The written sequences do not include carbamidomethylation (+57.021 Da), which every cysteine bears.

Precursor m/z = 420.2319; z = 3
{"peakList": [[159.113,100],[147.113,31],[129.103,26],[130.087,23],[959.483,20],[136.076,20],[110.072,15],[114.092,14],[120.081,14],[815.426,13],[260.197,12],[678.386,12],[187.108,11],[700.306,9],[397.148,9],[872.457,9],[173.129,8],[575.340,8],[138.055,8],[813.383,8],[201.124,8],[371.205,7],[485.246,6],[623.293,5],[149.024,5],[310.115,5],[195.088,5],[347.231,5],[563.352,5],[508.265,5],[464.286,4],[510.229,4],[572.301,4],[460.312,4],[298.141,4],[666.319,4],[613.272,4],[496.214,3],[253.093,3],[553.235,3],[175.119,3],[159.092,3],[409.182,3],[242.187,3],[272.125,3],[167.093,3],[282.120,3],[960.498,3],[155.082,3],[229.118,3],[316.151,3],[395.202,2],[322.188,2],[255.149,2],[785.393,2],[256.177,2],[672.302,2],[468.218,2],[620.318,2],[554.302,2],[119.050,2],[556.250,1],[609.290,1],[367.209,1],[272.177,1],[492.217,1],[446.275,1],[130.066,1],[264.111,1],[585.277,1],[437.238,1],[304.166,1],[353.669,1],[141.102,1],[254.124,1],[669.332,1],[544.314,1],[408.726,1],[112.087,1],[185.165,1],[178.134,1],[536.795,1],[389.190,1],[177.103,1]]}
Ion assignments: 110.072 (imm(H)), 120.081 (imm(F)), 129.103 (y1-18), 130.087 (y1-17), 147.113 (y1), 159.113 (a2), 167.093 (internal-GH-28), 173.129 (internal-LS-28), 187.108 (b2), 195.088 (internal-GH), 201.124 (internal-LS), 253.093 (internal-HD), 260.197 (y2), 264.111 (internal-SGH-18), 272.125 (internal-DVG), 282.120 (internal-SGH), 304.166 (internal-VGF), 310.115 (internal-GHD), 395.202 (internal-LSGH), 397.148 (internal-SGHD), 409.182 (internal-GHDV), 446.275 (y4-18), 464.286 (y4), 536.795 (y10^2), 563.352 (y5), 678.386 (y6), 815.426 (y7), 872.457 (y8), 959.483 (y9)
Interpretation: SVLSGHDVGFIK [99%]
Modified residues: none
Elemental formula: C57H91N15O17
Theoretical neutral mass: 1257.6717 Da
Mass error: +1.7 ppm
Intensity explained: 65%
Bonds covered: 9 of 11
Probably co-isolated: KIADGSLDLSIK [z=3] - 242.187 (b2), 347.231 (y3), 460.312 (y4), 572.301 (b6), 575.340 (y5)

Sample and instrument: Recorded for this sample: organism: Treponema pedis; material: cell pellet. Proteins were subjected to digestion with trypsin. Instrument for these spectra: Q Exactive.